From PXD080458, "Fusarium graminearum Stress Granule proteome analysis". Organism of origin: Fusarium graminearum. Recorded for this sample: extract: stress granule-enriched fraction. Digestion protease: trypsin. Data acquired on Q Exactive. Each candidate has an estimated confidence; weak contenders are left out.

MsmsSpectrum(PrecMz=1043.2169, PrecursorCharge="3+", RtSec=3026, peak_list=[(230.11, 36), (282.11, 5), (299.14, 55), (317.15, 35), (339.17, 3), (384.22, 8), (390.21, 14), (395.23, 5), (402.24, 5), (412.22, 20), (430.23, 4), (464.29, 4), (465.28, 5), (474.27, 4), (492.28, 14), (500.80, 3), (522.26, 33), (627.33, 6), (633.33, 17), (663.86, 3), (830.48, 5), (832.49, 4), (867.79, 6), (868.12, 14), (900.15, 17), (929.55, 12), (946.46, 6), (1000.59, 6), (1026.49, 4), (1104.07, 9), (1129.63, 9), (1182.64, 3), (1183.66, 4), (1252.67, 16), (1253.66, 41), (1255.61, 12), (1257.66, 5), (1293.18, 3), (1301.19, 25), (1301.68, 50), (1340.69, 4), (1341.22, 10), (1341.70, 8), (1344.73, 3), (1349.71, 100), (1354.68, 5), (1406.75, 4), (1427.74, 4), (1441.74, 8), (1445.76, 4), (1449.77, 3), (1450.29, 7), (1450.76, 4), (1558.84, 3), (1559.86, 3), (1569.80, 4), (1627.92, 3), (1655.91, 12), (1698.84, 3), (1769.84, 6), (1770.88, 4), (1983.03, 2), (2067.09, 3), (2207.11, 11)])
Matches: {"TQSLPPPSLPQLVAEQSTPIPPTDKDSQR": 0.99}
Molecular formula: C136H223N37O47
Intensity explained: 72%
Backbone bonds with an ion: 15 of 28
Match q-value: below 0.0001
Protein match: Uncharacterized protein (FUG_LOCUS350141, A0A2H3FU98)
Protein positions: 16-44
Organism: Gibberella zeae
Neutral mass: 3126.629 Da
Order not fixed by the main ion series: T1-Q2, P7-L9, P10-A14, P19-I20, P22-D24, K25-D26, S27-R29
Identified fragments: 230.11 [b2], 299.14 [b3-H2O], 317.15 [b3], 390.21 [y3], 395.23 [int(SLPP)], 402.24 [a4], 412.22 [b4-H2O], 430.23 [b4], 492.28 [int(PPPSL)], 522.26 [y9^2], 627.33 [y11^2], 633.33 [y5], 946.46 [y8], 1026.49 [y9-NH3], 1104.07 [y20^2], 1252.67 [y23^2], 1253.66 [y11], 1301.19 [y24^2], 1301.68 [y24^2+i], 1340.69 [y25-H2O^2], 1349.71 [y25^2], 1354.68 [y12], 1441.74 [y13], 1449.77 [y27^2], 1558.84 [b15], 1569.80 [y14], 1698.84 [y15], 2207.11 [y20]